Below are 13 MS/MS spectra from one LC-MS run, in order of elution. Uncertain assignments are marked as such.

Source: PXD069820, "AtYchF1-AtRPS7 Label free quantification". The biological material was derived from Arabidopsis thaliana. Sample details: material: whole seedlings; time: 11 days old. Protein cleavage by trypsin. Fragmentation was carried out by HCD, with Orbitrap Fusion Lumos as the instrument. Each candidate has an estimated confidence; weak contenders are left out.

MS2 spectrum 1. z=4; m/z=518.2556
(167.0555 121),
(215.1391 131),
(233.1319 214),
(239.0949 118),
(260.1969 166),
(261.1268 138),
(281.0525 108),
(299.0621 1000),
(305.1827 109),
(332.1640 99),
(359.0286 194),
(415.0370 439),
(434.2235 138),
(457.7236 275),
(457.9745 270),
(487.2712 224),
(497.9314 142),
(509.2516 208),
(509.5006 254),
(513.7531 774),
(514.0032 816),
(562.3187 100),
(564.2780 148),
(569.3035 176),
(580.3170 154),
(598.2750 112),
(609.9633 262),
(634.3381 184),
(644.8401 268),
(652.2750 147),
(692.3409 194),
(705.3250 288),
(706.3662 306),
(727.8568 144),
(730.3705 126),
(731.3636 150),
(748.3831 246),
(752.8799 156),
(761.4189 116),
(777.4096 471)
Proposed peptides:
1) ELHGESEEERVKEEEIK | 90%
Ion assignments:
a2 215.1391
y2 260.1969
y15^4 457.7236
y15^4 isotope 457.9745
parent-H2O^4 513.7531
parent-NH3^4 514.0032
y14^3 564.2780
y9^2 580.3170
y15^3 609.9633
y10^2 644.8401
y12^2 752.8799

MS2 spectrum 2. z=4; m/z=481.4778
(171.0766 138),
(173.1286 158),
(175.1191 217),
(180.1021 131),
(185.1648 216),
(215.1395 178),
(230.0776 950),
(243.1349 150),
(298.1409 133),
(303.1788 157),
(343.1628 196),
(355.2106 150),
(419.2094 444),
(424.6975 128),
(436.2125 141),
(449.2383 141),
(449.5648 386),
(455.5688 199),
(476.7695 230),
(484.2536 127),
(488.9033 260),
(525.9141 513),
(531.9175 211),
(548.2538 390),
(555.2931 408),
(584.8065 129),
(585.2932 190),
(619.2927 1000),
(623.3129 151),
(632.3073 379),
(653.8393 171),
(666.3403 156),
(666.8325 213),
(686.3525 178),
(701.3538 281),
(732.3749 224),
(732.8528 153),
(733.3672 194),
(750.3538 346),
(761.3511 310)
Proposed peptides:
1) ESLESAHASHLEAEEQR | 90%
Ion assignments:
y1 175.1191
y2 303.1788
y11^3 436.2125
y13^3 488.9033
y14^3 531.9175
y10^2 585.2932
y5 632.3073
y13^2 732.8528
y6 761.3511

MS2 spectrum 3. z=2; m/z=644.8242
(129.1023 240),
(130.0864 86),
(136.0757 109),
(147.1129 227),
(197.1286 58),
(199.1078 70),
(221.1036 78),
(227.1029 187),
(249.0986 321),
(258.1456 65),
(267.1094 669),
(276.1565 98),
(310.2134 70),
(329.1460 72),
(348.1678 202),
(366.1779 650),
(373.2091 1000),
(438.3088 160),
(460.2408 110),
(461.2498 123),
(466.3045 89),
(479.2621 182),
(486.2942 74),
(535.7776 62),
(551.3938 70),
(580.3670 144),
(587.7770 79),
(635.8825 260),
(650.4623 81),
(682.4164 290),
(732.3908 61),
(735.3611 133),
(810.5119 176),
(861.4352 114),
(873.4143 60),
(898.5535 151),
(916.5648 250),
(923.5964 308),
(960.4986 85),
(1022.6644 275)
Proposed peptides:
1) AEQVEADSAQLK | 90%
Ion assignments:
y1-H2O 129.1023
y1-NH3 130.0864
y1 147.1129
b3 329.1460
y10-H2O^2 535.7776
y7 732.3908
y8 861.4352
y9 960.4986
Likely also present: EHVIKPVIPEK [z=2] - b2 267.1094, y2 276.1565, b3 366.1779, y3 373.2091, b4 479.2621, y4 486.2942, y6 682.4164, y7 810.5119, b8 916.5648, y8 923.5964, y9 1022.6644

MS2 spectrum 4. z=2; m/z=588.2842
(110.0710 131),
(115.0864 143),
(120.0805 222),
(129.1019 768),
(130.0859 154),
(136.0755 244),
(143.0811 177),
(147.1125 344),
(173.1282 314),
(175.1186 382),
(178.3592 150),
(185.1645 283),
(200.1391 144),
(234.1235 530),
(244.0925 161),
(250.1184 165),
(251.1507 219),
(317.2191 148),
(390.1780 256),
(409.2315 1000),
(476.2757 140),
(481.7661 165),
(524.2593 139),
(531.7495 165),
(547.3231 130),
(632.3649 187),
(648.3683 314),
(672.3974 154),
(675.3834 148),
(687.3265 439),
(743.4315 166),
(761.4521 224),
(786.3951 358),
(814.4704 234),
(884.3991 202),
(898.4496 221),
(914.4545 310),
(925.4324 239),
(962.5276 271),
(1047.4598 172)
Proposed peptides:
1) NFQVYDPHR | 99%
Ion assignments:
immonium H 110.0710
immonium F 120.0805
immonium Y 136.0755
y1 175.1186
a2 234.1235
b3 390.1780
y3 409.2315
y4 524.2593
y5 687.3265
y6 786.3951
y7 914.4545
Likely also present: SSSVAAPVTVEK [z=2] - y1 147.1125, y4 476.2757, y6 672.3974, y7 743.4315, y8 814.4704

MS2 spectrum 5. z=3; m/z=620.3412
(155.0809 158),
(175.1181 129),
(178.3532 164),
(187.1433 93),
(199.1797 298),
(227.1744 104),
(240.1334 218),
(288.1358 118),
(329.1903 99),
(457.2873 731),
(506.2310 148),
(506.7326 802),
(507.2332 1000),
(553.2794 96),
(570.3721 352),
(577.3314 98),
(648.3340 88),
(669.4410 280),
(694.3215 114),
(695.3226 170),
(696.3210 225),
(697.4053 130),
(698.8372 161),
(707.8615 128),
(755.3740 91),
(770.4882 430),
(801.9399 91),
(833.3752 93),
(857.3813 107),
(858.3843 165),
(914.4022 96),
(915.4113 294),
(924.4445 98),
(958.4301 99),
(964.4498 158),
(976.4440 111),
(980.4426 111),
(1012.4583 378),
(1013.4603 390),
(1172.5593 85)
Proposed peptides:
1) EKLEASGC[+57.0215]TLTVLPGRK | 90%
Ion assignments:
b2-H2O 240.1334
y4 457.2873
y5 570.3721
y6 669.4410
y7 770.4882
b8-H2O 857.3813
b9-H2O 958.4301
b9 976.4440
b11-H2O 1172.5593

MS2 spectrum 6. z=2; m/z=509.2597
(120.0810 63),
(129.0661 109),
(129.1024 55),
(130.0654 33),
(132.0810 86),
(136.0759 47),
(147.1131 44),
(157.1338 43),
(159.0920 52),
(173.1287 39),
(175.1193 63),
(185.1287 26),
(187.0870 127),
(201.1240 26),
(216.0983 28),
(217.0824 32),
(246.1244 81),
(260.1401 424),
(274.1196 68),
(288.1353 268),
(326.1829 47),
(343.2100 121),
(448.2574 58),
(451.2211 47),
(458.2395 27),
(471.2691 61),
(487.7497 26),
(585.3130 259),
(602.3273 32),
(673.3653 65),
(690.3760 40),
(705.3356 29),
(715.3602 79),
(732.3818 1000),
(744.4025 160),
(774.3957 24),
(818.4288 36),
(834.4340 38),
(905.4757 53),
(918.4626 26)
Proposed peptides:
1) SWAAEINAR | 90%
Ion assignments:
immonium W 159.0920
y1 175.1193
a2 246.1244
b2 274.1196
y5 602.3273
y6 673.3653
y7 744.4025

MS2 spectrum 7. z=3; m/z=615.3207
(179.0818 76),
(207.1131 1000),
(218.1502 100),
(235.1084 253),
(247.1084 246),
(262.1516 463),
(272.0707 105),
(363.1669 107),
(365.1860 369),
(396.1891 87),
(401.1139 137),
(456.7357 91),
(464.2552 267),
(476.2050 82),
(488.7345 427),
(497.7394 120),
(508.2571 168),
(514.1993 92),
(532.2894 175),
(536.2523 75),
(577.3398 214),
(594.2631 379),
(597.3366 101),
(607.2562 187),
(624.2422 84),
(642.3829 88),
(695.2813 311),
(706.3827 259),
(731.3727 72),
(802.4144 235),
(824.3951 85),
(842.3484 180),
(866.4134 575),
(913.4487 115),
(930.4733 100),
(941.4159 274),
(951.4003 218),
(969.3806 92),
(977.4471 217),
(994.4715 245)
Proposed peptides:
1) NPRPVLGGTQEYPYPR | 60%
Ion assignments:
y4 532.2894
y6 824.3951
Likely also present: SFQC[+57.0215]ELVM[+15.9949]AK [z=2] - y2 218.1502, b2 235.1084, b3 363.1669, y3 365.1860, y4 464.2552, y5 577.3398, y6 706.3827, y7 866.4134, y8 994.4715

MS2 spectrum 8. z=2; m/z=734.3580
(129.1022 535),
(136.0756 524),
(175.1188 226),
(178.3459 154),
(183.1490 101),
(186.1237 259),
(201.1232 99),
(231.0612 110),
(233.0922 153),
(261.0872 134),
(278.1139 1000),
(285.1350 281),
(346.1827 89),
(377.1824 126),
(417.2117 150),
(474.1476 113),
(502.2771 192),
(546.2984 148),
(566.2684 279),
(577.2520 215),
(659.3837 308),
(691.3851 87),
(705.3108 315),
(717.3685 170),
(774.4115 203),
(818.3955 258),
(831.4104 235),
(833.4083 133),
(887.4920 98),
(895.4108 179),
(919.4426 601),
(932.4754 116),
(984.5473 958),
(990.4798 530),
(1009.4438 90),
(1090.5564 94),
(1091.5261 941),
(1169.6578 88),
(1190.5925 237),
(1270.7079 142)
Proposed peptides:
1) YNVTATLQC[+57.0215]AGNR | 99%
Ion assignments:
immonium Y 136.0756
y1 175.1188
int(VT) 201.1232
b2-NH3 261.0872
b2 278.1139
y3 346.1827
b3 377.1824
y5 577.2520
y6 705.3108
y7 818.3955
y8 919.4426
y9 990.4798
y10 1091.5261
y11 1190.5925

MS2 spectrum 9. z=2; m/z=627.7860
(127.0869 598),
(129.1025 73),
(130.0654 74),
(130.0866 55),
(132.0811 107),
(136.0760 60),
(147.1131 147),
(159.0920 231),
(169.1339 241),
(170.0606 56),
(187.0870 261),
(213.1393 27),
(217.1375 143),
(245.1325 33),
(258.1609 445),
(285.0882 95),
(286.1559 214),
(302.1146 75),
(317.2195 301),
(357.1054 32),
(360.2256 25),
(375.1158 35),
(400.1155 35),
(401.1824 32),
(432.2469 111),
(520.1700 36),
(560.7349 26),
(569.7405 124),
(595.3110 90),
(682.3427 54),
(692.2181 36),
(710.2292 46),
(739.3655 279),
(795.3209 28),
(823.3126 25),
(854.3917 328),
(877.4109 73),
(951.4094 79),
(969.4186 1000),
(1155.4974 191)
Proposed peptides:
1) VWDDGSYDGIK | 99%
Ion assignments:
y1-H2O 129.1025
y1-NH3 130.0866
immonium Y 136.0760
y1 147.1131
immonium W 159.0920
a2 258.1609
b2 286.1559
int(WD) 302.1146
y3 317.2195
int(DDGS) 375.1158
b3 401.1824
y4 432.2469
y10-NH3^2 569.7405
y5 595.3110
y6 682.3427
y7 739.3655
y8 854.3917
y9-H2O 951.4094
y9 969.4186
y10 1155.4974

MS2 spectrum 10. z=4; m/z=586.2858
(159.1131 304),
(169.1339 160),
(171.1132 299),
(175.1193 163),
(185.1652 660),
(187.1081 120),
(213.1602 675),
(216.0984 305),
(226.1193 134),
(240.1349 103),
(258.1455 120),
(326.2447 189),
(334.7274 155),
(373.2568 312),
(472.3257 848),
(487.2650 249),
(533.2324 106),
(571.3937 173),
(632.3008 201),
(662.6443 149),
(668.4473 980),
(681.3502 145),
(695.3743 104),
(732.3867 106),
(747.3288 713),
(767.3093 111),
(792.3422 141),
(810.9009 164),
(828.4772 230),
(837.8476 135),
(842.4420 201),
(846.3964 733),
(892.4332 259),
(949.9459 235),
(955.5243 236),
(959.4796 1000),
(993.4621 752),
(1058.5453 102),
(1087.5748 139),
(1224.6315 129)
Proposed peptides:
1) LGSVSDYC[+57.0215]VHHC[+57.0215]VC[+57.0215]PVVVVR | 99%
Ion assignments:
int(SV-CO) 159.1131
b2 171.1132
y1 175.1193
int(SV) 187.1081
b3-H2O 240.1349
b3 258.1455
y6^2 334.7274
y3 373.2568
y4 472.3257
y5 571.3937
y16^3 662.6443
y6 668.4473
y11^2 681.3502
y13^2 810.9009
y7 828.4772
b14^2 837.8476
y14^2 892.4332
y15^2 949.9459
y16^2 993.4621
y9 1087.5748
y10 1224.6315
Likely also present: IVIVDVDENR [z=2] - b2 213.1602, b3 326.2447, y4 533.2324, y5 632.3008, y6 747.3288, y7 846.3964, y8 959.4796, y9 1058.5453

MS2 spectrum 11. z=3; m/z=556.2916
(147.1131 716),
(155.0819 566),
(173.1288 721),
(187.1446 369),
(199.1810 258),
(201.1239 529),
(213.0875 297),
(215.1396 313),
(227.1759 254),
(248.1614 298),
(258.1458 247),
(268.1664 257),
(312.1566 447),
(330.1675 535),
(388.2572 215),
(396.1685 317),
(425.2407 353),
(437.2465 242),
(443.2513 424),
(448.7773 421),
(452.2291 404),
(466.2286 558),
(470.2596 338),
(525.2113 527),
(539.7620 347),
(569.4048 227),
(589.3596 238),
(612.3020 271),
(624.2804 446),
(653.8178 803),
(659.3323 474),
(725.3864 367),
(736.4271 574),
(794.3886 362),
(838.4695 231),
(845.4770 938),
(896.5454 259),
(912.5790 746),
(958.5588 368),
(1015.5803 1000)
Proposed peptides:
1) [-17.0265]-QFHEVIGHFVEITK | 99%
Ion assignments:
y1 147.1131
y2 248.1614
b3 396.1685
y7^2 437.2465
int(VEIT) 443.2513
b8^2 466.2286
y12^3 470.2596
b4 525.2113
b9^2 539.7620
y5 589.3596
b5 624.2804
b11^2 653.8178
y6 736.4271
b7 794.3886

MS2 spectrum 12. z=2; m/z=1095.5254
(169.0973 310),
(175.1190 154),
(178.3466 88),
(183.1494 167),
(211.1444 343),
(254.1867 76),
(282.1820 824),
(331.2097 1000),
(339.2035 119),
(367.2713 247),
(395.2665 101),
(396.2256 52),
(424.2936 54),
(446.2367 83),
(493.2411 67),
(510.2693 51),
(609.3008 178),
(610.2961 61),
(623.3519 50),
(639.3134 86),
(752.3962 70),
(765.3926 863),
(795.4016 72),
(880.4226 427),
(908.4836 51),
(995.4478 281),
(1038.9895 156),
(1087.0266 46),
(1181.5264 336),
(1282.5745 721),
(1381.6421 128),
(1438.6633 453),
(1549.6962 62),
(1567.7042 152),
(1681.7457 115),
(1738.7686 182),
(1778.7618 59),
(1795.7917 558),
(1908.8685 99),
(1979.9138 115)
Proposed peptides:
1) LPAIGGNEGVTWDDGVYDGVR | 99%
Ion assignments:
int(PA) 169.0973
y1 175.1190
a2 183.1494
b2 211.1444
a3 254.1867
b3 282.1820
y3 331.2097
int(PAIG) 339.2035
a4 367.2713
b4 395.2665
int(PAIGG) 396.2256
y4 446.2367
int(PAIGGN) 510.2693
y5 609.3008
b7 623.3519
b8 752.3962
y7 765.3926
y8 880.4226
b10 908.4836
y9 995.4478
y20^2 1038.9895
y10 1181.5264
y11 1282.5745
y12 1381.6421
y13 1438.6633
y14-H2O 1549.6962
y14 1567.7042
y15 1681.7457
y16 1738.7686
y17-NH3 1778.7618
y17 1795.7917
y18 1908.8685
y19 1979.9138

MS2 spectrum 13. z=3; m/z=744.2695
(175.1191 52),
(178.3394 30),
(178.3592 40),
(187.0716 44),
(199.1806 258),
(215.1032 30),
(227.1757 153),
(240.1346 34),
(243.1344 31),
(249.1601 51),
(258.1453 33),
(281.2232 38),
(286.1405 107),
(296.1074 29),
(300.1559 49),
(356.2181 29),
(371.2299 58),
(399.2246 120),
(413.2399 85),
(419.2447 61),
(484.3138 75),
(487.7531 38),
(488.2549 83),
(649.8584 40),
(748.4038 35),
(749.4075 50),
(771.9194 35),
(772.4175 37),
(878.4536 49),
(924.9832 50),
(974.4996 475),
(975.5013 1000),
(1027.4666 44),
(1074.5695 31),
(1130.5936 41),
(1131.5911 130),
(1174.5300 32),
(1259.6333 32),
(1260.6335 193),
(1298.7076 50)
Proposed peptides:
1) C[+57.0215]YDFWMDFSEC[+57.0215]MSHC[+57.0215]R | 60%
Ion assignments:
y1 175.1191
a2 296.1074
Likely also present: LIEGVPETLDMLR [z=2] - b2 227.1757, b3 356.2181, b4 413.2399, y3 419.2447, y6 748.4038, y8 974.4996, y10 1130.5936, y11 1259.6333